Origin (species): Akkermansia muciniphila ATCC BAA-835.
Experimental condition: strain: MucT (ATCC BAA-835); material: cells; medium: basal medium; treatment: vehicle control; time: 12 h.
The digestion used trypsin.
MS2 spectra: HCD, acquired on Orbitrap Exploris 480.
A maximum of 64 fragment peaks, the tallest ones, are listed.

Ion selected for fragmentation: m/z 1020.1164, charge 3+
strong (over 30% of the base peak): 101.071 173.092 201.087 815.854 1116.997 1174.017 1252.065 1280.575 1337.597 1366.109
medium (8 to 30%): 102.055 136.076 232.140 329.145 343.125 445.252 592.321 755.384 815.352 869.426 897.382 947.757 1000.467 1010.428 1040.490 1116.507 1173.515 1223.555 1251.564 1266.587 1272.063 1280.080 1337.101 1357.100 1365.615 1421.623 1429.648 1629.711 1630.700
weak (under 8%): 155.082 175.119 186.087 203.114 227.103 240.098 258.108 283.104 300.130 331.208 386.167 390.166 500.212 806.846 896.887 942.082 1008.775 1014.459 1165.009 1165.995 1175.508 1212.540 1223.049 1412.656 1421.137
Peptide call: AEQGNGGVNGRPEYP[Oxidation]CVGT[Dehydrated]ACMNYFNVGR (prob. 50%); or AEQGNGGVNGRPEYPCVGT[Dehydrated]ACM[Oxidation]NYFNVGR (prob. 25%)
Fragment annotation under the best match:
| m/z | ion |
|---|---|
| 101.071 | immonium Q |
| 102.055 | immonium E |
| 136.076 | immonium Y |
| 155.082 | T[Dehydrated]A internal |
| 173.092 | a2 |
| 175.119 | y1 |
| 186.087 | QG internal |
| 201.087 | b2 |
| 227.103 | PE internal |
| 232.140 | y2 |
| 240.098 | EQ-H2O internal |
| 258.108 | EQ internal |
| 300.130 | QGN internal |
| 329.145 | b3 |
| 331.208 | y3 |
| 386.167 | b4 |
| 390.166 | PEY internal |
| 445.252 | y4 |
| 500.212 | b5 |
| 592.321 | y5 |
| 755.384 | y6 |
| 806.846 | y15-NH3^2 |
| 815.352 | y15^2 |
| 815.854 | y15^2 isotope |
| 869.426 | y7 |
| 896.887 | y16^2 |
| 897.382 | y16^2 isotope |
| 1000.467 | y8 |
| 1040.490 | b11 |
| 1116.507 | y20^2 |
| 1165.009 | y21-NH3^2 |
| 1173.515 | y21^2 |
| 1223.049 | y22^2 |
| 1223.555 | y22^2 isotope |
| 1251.564 | y23^2 |
| 1266.587 | b13 |
| 1280.080 | y24^2 |
| 1337.101 | y25^2 |
| 1357.100 | y26-NH3^2 |
| 1365.615 | y26^2 |
| 1429.648 | b14 |
| 1629.711 | y15 |